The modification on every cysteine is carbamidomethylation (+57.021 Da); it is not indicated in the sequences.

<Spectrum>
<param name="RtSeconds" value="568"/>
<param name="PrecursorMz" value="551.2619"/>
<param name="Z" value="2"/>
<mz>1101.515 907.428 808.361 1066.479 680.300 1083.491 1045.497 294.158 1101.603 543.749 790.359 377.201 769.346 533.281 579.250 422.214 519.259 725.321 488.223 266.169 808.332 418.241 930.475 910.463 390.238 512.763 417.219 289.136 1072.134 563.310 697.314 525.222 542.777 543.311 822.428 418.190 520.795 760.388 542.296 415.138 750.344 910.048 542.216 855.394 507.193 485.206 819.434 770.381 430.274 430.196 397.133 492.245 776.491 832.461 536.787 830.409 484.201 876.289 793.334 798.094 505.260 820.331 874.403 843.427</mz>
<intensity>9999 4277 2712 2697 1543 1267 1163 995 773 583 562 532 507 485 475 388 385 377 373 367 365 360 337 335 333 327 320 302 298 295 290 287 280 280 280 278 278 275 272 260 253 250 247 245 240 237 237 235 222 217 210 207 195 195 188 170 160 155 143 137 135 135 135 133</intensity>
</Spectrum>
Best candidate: GHVQTSDAMR [99%]
Calculated monoisotopic mass: 1100.5033 Da; Bonds covered: 5 of 9; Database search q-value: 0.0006; Source protein: Acetyl-coenzyme A synthetase (CHLRE_07g353450v5, A8JFR9); Position in protein: 587-596; Order not fixed by the main ion series: G1-H2, S6-D7, A8-R10
Matched peaks:
- 377.201: y3
- 579.250: y5
- 680.300: y6
- 808.361: y7
- 907.428: y8
- 294.158: b3
- 422.214: b4
- 725.321: b7
- 289.136: y2-NH3
- 790.359: y7-H2O
- 1101.515: prec

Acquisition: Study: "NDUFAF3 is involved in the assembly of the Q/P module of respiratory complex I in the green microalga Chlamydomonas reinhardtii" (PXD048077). Species sampled: Chlamydomonas reinhardtii. Recorded for this sample: material: purified mitochondria; extract: immunoprecipitation eluate. Digestion enzyme: trypsin. Acquisition instrument: Q Exactive.